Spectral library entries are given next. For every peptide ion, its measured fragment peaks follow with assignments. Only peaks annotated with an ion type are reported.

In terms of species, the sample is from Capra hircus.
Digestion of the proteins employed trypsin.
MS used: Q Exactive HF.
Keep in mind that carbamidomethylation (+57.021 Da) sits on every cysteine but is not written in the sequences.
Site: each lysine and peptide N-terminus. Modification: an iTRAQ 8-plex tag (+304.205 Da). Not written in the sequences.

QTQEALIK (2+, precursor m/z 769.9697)
101.071 [17](Imm-Q) 102.055 [17](Imm-E) 305.210 [45](cleaved tag)
405.284 [15](a1+) 433.268 [100](b1+) 451.312 [71](y1+)
534.320 [21](b2+) 564.405 [25](y2+) 662.369 [29](b3+)
791.420 [50](b4+) 862.452 [68](b5+) 975.537 [48](b6+)
1088.628 [23](b7+)
Posterior probability: 99%

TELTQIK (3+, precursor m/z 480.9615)
101.071 [28](Imm-Q) 102.055 [14](Imm-E) 212.104 [6](internal TQ-H2O)
230.113 [11](internal TQ) 305.208 [18](cleaved tag) 388.246 [27](y4-H2O++)
406.254 [17](b1+) 451.314 [81](y1+) 507.304 [14](a2+)
517.289 [14](b2-H2O+) 535.299 [100](b2+) 564.402 [22](y2+)
620.389 [10](a3+) 648.384 [29](b3+) 675.433 [9](y3-NH3+)
731.419 [19](b4-H2O+) 749.430 [7](b4+) 877.482 [6](b5+)
Posterior probability: 90%